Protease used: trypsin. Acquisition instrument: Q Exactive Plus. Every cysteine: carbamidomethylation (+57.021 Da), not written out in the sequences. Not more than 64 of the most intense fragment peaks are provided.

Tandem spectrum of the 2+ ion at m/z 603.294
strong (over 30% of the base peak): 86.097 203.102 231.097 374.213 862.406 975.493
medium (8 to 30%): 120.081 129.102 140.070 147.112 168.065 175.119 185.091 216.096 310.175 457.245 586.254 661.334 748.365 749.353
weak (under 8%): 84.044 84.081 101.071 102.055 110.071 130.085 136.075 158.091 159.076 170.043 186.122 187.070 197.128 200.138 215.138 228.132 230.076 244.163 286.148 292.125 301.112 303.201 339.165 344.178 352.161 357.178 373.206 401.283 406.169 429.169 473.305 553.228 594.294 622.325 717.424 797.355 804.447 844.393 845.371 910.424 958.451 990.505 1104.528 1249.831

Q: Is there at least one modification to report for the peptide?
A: No.

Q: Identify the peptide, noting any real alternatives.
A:
  TEINSGFFYK - 0.99

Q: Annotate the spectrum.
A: Imm-E-H2O 84.044; Imm-K-NH3 84.081; Imm-L/I 86.097; Imm-E 102.055; Imm-F 120.081; y1-H2O 129.102; y1-NH3 130.085; Imm-Y 136.075; y1 147.112; internal IN-CO 200.138; a2 203.102; internal IN 228.132; b2 231.097; y2 310.175; internal EIN-H2O 339.165; b3 344.178; internal EIN 357.178; internal NSGF 406.169; y3 457.245; precursor-H2O^2+ 594.294; y5 661.334; y6 748.365; b7 749.353; y7-H2O 844.393; y7-NH3 845.371; y7 862.406; y8-NH3 958.451; y8 975.493; y9 1104.528

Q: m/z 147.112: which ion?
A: m/z 147.112 is identified as y1, representing the last residue (K), charge 1+.

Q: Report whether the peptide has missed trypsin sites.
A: None present.

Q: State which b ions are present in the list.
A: b2, b3 and b7.